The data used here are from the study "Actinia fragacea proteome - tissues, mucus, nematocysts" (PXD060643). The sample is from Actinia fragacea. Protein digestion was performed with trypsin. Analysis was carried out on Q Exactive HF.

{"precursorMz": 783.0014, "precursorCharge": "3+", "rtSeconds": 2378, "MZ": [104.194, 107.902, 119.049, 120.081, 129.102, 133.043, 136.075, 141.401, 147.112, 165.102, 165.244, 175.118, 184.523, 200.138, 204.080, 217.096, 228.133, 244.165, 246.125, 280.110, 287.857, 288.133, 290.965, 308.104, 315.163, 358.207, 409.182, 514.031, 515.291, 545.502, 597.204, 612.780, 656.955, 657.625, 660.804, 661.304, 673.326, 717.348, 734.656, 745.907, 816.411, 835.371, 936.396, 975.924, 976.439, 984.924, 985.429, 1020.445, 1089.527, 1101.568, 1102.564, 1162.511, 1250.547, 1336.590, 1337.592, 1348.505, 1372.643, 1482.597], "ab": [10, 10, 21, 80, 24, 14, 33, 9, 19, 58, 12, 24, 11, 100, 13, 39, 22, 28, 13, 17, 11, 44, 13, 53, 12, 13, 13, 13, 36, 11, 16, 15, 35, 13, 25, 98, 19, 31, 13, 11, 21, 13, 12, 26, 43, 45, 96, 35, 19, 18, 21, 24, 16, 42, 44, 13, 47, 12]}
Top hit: FC(cam)APSDHC(cam)PIMDKDWENPK (99%)
Chemical formula: C101H147N27O32S3
Calculated monoisotopic mass: 2345.9868 Da
Error: -1.9 ppm
Explained intensity: 38%
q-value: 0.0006
Protein: phosphoenolpyruvate carboxykinase (GTP) (LOC116303070, A0A6P8IMW7)
Position in protein: 428-446
Measured neutral mass: 2345.982 Da
Order taken from the database: F1-C2, S5-D6, H7-C8, P9-I10, M11-D14, W15-E16
Peaks accounted for: y_1+ at 147.112, y_2+ at 244.165, y_3+ at 358.207, y_5+ at 673.326, y_9+ at 1162.511, y_11+ at 1372.643, y_13++ at 835.371, y_15++ at 936.396, y_16++ at 984.924, y_16+++ at 656.955, y_17++ at 1020.445, b_2+ at 308.104, y_1-H2O+ at 129.102, y_16-H2O++ at 975.924, a_2+ at 280.110, internal-PSDHC(cam) at 597.204, imm. F at 120.081, imm. C(cam) at 133.043, y_16++ M+1 at 985.429